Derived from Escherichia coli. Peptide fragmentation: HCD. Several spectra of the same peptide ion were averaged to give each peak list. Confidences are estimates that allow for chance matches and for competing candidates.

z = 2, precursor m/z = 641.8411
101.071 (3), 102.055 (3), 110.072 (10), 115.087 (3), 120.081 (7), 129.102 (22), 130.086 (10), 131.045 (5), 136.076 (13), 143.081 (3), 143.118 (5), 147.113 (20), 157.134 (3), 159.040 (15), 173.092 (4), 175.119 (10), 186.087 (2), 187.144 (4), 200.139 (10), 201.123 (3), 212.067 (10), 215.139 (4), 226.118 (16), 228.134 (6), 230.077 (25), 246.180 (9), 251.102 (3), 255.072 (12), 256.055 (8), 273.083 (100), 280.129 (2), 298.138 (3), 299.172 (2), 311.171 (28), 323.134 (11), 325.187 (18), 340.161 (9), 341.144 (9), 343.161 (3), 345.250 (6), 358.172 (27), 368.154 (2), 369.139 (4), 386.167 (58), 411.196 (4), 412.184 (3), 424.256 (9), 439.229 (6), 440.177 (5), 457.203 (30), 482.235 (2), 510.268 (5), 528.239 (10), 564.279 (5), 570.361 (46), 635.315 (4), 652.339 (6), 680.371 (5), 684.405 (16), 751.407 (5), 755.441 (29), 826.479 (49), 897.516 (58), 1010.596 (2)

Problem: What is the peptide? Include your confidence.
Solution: (+43.01)-DNLAAANPQVVK
ID confidence: 0.99

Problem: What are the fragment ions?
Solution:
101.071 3 Q immonium
102.055 3 unknown
110.072 10 unknown
115.087 3 AA-CO internal
120.081 7 unknown
129.102 22 y1-H2O
130.086 10 y1-NH3
131.045 5 a1
136.076 13 unknown
143.081 3 AA internal
143.118 5 unknown
147.113 20 y1
157.134 3 unknown
159.040 15 b1
173.092 4 unknown
175.119 10 unknown
186.087 2 AN internal
187.144 4 unknown
200.139 10 NL-CO internal
201.123 3 unknown
212.067 10 unknown
215.139 4 unknown
226.118 16 PQ internal
228.134 6 NL internal
230.077 25 unknown
246.180 9 y2
251.102 3 unknown
255.072 12 b2-H2O
256.055 8 b2-NH3
273.083 100 b2
280.129 2 unknown
298.138 3 unknown
299.172 2 NLA internal
311.171 28 unknown
323.134 11 unknown
325.187 18 PQV internal
340.161 9 NPQ internal
341.144 9 unknown
343.161 3 unknown
345.250 6 y3
358.172 27 a3
368.154 2 b3-H2O
369.139 4 b3-NH3
386.167 58 b3
411.196 4 ANPQ internal
412.184 3 unknown
424.256 9 PQVV internal
439.229 6 NPQV internal
440.177 5 b4-NH3
457.203 30 b4
482.235 2 unknown
510.268 5 unknown
528.239 10 b5
564.279 5 unknown
570.361 46 y5
635.315 4 unknown
652.339 6 unknown
680.371 5 unknown
684.405 16 y6
751.407 5 unknown
755.441 29 y7
826.479 49 y8
897.516 58 y9
1010.596 2 y10

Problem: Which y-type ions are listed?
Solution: y1, y2, y3, y5, y6, y7, y8, y9 and y10.

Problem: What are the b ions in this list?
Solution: b1, b2, b3, b4 and b5.

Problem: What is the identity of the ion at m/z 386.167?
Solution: The signal at m/z 386.167 is annotated b3: the first 3 residues (DNL), charge 1+.